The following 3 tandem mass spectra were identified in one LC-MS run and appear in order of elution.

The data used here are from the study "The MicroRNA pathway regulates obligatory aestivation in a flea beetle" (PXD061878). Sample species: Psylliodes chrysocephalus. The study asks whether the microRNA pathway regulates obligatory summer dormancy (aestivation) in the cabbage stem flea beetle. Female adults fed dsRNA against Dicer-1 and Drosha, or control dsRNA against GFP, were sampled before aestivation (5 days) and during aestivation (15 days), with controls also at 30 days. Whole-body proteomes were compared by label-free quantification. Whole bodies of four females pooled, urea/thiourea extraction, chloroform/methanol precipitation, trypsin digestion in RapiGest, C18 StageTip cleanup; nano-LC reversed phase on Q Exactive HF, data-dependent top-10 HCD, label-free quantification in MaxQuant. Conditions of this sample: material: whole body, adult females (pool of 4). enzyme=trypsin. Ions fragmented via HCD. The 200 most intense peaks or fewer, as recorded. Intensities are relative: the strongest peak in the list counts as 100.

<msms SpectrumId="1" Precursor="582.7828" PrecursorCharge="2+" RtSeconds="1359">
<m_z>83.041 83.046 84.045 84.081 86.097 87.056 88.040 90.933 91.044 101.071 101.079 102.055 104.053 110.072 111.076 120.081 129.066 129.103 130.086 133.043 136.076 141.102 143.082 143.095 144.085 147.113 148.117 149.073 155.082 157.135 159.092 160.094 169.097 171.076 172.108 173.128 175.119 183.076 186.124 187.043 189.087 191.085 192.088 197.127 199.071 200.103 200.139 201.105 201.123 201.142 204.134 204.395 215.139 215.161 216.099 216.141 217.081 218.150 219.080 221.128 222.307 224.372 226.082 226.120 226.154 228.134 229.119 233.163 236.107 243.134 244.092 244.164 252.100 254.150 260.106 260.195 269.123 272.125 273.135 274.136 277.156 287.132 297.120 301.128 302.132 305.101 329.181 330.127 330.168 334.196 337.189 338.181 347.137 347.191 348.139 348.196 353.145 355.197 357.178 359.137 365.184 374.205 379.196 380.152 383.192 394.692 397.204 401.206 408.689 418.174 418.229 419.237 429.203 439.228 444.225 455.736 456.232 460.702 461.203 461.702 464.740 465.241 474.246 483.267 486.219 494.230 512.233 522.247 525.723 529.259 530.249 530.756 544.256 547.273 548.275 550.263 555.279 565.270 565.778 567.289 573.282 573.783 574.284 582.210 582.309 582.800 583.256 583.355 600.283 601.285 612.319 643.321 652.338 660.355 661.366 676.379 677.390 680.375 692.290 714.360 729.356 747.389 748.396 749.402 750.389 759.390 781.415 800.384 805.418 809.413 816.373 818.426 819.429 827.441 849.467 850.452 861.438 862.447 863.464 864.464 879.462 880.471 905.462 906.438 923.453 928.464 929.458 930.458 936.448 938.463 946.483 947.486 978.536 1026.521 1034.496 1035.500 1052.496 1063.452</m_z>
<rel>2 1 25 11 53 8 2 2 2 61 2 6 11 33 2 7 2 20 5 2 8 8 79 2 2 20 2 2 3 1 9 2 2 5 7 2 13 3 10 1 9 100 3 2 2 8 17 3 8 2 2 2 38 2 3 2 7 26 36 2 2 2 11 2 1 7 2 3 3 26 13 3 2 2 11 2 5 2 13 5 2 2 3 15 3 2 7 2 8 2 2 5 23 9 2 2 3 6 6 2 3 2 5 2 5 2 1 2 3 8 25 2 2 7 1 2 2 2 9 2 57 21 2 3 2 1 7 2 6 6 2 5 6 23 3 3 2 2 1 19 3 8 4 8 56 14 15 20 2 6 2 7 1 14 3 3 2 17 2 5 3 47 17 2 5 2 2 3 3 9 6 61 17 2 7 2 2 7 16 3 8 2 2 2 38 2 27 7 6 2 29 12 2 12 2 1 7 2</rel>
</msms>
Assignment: SMQASLEAEAK
Confidence in the match: confident, 99%
Explained peaks: 147.113 = y1+, 218.150 = y2+, 347.191 = y3+, 418.229 = y4+, 547.273 = y5+, 660.355 = y6+, 747.389 = y7+, 818.426 = y8+, 946.483 = y9+, 219.080 = b2+, 347.137 = b3+, 418.174 = b4+, 129.103 = y1-H2O+, 130.086 = y1-NH3+, 200.139 = y2-H2O+, 201.123 = y2-NH3+, 329.181 = y3-H2O+, 330.168 = y3-NH3+, 401.206 = y4-NH3+, 529.259 = y5-H2O+, 530.249 = y5-NH3+, 643.321 = y6-NH3+, 928.464 = y9-H2O+, 929.458 = y9-NH3+, 464.740 = y9-H2O++, 530.756 = y10-NH3++, 600.283 = b6-H2O+, 191.085 = a2+, 573.783 = p-H2O++, 172.108 = int QA-CO, 200.103 = int QA, 215.139 = int LE-CO, 243.134 = int LE, 260.106 = int MQ, 272.125 = int AEA, 330.127 = int EAE, 84.045 = imm(E-H2O), 84.081 = imm(K-NH3), 86.097 = imm(L/I), 101.071 = imm(Q), 102.055 = imm(E), 104.053 = imm(M), 148.117 = y1+ isotope, 192.088 = a2+ isotope, 201.142 = y2-H2O+ isotope, 216.141 = int LE-CO isotope, 348.139 = b3+ isotope, 348.196 = y3+ isotope, 465.241 = y9-H2O++ isotope, 548.275 = y5+ isotope, 574.284 = p-H2O++ isotope, 748.396 = y7+ isotope, 749.402 = y7+ 2nd isotope, 819.429 = y8+ isotope, 930.458 = y9-NH3+ isotope, 947.486 = y9+ isotope

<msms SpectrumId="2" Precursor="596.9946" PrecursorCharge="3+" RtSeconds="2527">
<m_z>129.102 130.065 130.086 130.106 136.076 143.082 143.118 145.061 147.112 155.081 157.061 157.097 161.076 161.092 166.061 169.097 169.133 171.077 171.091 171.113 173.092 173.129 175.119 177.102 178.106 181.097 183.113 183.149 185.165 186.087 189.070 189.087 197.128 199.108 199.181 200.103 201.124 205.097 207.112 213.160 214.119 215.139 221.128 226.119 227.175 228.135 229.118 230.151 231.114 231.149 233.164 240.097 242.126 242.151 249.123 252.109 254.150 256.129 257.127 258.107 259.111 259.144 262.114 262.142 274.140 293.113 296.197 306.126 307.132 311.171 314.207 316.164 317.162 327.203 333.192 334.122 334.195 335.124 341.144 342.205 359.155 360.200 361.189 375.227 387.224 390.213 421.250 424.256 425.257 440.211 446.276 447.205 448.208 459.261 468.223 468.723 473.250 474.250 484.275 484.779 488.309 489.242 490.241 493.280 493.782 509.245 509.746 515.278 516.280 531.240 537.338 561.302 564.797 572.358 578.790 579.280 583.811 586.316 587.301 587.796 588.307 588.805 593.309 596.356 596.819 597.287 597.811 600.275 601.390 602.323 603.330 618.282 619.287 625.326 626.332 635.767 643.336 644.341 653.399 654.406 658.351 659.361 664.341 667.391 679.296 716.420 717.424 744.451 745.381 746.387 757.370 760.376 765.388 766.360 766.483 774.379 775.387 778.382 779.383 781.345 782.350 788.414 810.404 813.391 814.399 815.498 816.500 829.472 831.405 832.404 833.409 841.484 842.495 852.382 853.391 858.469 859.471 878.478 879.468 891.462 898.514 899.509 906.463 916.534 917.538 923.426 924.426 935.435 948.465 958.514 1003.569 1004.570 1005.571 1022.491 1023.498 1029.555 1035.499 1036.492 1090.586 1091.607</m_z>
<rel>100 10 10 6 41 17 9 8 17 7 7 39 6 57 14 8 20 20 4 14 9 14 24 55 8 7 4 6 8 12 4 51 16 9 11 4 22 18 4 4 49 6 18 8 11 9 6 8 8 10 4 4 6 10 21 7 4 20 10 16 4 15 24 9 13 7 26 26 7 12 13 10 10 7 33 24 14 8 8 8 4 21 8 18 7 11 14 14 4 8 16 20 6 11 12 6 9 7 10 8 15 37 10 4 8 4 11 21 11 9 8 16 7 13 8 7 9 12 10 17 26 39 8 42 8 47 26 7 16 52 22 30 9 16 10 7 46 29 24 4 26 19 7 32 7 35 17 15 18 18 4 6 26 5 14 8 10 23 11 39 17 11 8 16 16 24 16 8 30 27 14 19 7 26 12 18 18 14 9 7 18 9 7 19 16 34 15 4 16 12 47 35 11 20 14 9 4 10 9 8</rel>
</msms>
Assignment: TKPVNLIVAAYEEGQR at M+1
Confidence in the match: confident, 99%
Explained peaks: 175.119 = y1+, 360.200 = y3+, 489.242 = y4+, 618.282 = y5+, 781.345 = y6+, 852.382 = y7+, 923.426 = y8+, 1022.491 = y9+, 230.151 = b2+, 327.203 = b3+, 653.399 = b6+, 766.483 = b7+, 600.275 = y5-H2O+, 375.227 = b7-NH3++, 136.076 = imm(Y), 490.241 = y4+ isotope, 619.287 = y5+ isotope, 654.406 = b6+ isotope, 782.350 = y6+ isotope, 853.391 = y7+ isotope, 924.426 = y8+ isotope, 1023.498 = y9+ isotope

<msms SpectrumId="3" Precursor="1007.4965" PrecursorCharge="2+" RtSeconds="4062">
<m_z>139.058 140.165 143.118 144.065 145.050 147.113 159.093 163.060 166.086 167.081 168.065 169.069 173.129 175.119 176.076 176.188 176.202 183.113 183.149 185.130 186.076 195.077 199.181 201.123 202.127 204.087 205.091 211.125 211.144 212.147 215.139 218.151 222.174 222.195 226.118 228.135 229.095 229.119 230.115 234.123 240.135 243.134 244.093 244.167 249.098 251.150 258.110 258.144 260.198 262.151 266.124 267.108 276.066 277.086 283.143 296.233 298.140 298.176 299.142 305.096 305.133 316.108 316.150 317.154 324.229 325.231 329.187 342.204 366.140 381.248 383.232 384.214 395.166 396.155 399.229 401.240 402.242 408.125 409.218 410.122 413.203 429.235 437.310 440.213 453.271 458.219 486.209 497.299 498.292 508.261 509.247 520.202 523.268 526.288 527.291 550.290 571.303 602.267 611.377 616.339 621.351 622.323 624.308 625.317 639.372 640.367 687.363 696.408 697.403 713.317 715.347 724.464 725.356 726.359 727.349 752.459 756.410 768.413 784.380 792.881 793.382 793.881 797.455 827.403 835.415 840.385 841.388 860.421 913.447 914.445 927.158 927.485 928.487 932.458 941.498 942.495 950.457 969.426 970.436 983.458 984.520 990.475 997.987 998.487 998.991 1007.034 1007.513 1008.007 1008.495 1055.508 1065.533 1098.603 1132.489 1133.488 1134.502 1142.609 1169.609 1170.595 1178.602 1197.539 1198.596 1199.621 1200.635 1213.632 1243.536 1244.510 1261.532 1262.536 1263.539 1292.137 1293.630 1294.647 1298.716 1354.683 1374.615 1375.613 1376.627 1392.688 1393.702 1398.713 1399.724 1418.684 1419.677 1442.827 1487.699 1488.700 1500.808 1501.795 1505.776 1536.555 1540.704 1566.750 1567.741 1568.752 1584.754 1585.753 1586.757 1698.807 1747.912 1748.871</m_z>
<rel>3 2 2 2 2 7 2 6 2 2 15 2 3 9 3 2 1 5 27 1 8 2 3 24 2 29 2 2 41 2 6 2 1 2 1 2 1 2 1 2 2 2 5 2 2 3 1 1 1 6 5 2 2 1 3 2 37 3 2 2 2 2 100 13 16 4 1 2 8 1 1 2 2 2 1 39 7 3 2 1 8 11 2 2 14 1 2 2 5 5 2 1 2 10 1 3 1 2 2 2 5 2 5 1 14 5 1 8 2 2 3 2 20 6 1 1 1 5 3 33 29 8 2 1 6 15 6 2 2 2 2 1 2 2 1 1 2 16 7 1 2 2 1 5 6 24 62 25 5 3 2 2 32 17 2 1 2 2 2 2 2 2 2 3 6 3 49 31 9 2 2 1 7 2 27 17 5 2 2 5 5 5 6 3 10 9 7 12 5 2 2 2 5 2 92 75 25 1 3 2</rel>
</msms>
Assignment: LSDIPLIEYEDTTNFSR at M+1
Confidence in the match: confident, 99%
Explained peaks: 175.119 = y1+, 262.151 = y2+, 409.218 = y3+, 523.268 = y4+, 624.308 = y5+, 725.356 = y6+, 840.385 = y7+, 969.426 = y8+, 1132.489 = y9+, 1261.532 = y10+, 1374.615 = y11+, 1487.699 = y12+, 1584.754 = y13+, 792.881 = y13++, 950.457 = y16++, 201.123 = b2+, 316.150 = b3+, 429.235 = b4+, 526.288 = b5+, 639.372 = b6+, 752.459 = b7+, 1244.510 = y10-NH3+, 1566.750 = y13-H2O+, 1567.741 = y13-NH3+, 183.113 = b2-H2O+, 298.140 = b3-H2O+, 173.129 = a2+, 401.240 = a4+, 498.292 = a5+, 611.377 = a6+, 724.464 = a7+, 997.987 = p-H2O++, 998.487 = p-NH3++, 183.149 = int IP-CO, 211.144 = int IP, 215.139 = int IE-CO, 229.119 = int DI, 243.134 = int IE, 324.229 = int IPL, 413.203 = int SDIP, 437.310 = int IPLI, 453.271 = int PLIE, 202.127 = b2+ isotope, 212.147 = int IP isotope, 299.142 = b3-H2O+ isotope, 317.154 = b3+ isotope, 325.231 = int IPL isotope, 402.242 = a4+ isotope, 527.291 = b5+ isotope, 625.317 = y5+ isotope, 726.359 = y6+ isotope, 793.382 = y13++ isotope, 793.881 = y13++ 2nd isotope, 841.388 = y7+ isotope, 970.436 = y8+ isotope, 998.991 = p-NH3++ isotope, 1133.488 = y9+ isotope, 1262.536 = y10+ isotope, 1263.539 = y10+ 2nd isotope, 1375.613 = y11+ isotope, 1376.627 = y11+ 2nd isotope, 1488.700 = y12+ isotope, 1568.752 = y13-NH3+ isotope, 1585.753 = y13+ isotope, 1586.757 = y13+ 2nd isotope